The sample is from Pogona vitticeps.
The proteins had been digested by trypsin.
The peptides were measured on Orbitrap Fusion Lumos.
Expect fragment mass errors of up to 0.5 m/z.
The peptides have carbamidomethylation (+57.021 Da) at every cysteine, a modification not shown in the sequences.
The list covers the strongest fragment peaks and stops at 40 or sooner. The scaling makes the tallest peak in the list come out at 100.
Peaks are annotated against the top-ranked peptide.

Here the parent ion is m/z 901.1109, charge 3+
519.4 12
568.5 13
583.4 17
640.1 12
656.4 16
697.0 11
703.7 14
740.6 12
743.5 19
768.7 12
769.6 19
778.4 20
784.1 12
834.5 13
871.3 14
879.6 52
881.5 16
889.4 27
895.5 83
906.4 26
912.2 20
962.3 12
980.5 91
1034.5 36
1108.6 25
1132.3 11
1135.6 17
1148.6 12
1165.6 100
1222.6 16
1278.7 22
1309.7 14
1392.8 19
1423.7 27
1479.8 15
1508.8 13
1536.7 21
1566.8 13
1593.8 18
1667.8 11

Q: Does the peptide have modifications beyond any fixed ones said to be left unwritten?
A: Negative.

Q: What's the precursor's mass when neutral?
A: M = (m/z − 1.00728) × 3 = 2700.311 Da.

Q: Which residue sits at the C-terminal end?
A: R, that is, arginine.

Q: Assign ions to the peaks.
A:
519.4  y4
778.4  y6
879.6  y7
980.5  y8
1108.6  y9
1165.6  y10
583.4  y10^2
1278.7  y11
640.1  y11^2
1392.8  y12
697.0  y12^2
1479.8  y13
740.6  y13^2
1566.8  y14
784.1  y14^2
1667.8  y15
834.5  y15^2
656.4  b7
743.5  b8
906.4  b9
1034.5  b10
1135.6  b11
568.5  b11^2
1222.6  b12
1309.7  b13
1423.7  b14
1536.7  b15
768.7  b15^2
1593.8  b16
912.2  b18^2
889.4  b9-NH3 or y16-H2O^2
1148.6  b22^2 or y10-NH3
895.5  precursor-H2O^3

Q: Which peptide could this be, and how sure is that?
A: AASRQAASYQTSSNLGKTTCVLCAR 0.99